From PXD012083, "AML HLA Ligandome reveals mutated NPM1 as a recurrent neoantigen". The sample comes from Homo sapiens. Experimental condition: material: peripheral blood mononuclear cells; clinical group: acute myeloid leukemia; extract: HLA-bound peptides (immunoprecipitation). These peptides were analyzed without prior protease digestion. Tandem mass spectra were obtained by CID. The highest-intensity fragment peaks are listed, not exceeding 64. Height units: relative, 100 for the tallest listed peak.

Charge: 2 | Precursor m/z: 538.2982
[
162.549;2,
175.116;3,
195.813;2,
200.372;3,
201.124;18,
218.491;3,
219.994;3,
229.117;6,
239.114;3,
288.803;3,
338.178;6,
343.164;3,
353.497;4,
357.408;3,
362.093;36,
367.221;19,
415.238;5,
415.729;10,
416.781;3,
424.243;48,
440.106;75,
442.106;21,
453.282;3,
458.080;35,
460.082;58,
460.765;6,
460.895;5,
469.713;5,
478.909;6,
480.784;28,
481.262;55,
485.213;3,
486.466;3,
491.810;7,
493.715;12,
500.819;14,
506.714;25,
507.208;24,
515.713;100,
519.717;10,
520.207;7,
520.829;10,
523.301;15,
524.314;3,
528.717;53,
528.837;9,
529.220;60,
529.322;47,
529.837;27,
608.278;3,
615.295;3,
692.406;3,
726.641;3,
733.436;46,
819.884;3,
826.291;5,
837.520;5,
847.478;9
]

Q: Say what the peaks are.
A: 175.116 y1, 338.178 y2, 523.301 y4, 733.436 y6, 367.221 y6++, 847.478 y7, 424.243 y7++, 480.784 y8++, 229.117 b2, 343.164 b3, 415.729 y7-NH3++, 201.124 a2

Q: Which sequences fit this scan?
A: DINPLGKYR
Confidence: 99%

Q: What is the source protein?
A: Inositol 1,4,5-trisphosphate-gated calcium channel ITPR2 (ITPR2, Q14571), residues 2025 to 2033.

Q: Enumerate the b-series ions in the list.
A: b2 and b3.

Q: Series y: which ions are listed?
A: y1, y2, y4, y6, y7 and y8.

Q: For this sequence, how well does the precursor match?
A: The expected m/z is 538.2984, making the error -0.3 ppm.